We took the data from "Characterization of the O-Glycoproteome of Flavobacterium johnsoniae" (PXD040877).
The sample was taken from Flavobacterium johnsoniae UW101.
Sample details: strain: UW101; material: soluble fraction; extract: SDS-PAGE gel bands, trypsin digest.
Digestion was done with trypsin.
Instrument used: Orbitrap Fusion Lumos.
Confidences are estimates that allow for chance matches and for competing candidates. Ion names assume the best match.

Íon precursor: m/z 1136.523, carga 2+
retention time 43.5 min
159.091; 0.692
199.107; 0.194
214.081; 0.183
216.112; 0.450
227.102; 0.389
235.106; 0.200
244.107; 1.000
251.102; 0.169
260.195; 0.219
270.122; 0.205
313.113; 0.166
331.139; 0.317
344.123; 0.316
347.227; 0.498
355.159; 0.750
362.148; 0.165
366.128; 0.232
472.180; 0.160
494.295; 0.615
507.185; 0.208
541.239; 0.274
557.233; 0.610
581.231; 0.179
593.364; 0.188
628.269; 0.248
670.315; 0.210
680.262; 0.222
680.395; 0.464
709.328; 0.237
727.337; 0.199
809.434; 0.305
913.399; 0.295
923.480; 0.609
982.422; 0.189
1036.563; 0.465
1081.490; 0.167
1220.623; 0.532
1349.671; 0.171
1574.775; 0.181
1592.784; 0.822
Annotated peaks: 159.091 W immonium, 199.107 PE-28 internal, 216.112 a2, 227.102 PE internal, 235.106 YA internal, 244.107 b2, 260.195 y2, 331.139 b3, 347.227 y3, 355.159 PEQ internal, 366.128 SDY internal, 494.295 y4, 557.233 PEQW(ox) internal, 593.364 y5, 670.315 PEQW(ox)L internal, 680.262 b6, 680.395 y6, 809.434 y7, 923.480 y8, 1036.563 y9, 1220.623 y10-18, 1349.671 y11-17, 1574.775 y13-18, 1592.784 y13
Candidate sequences:
* GWSDYAPEQW(ox)LNESVFSIK | 70%
* another sequence or form | 30%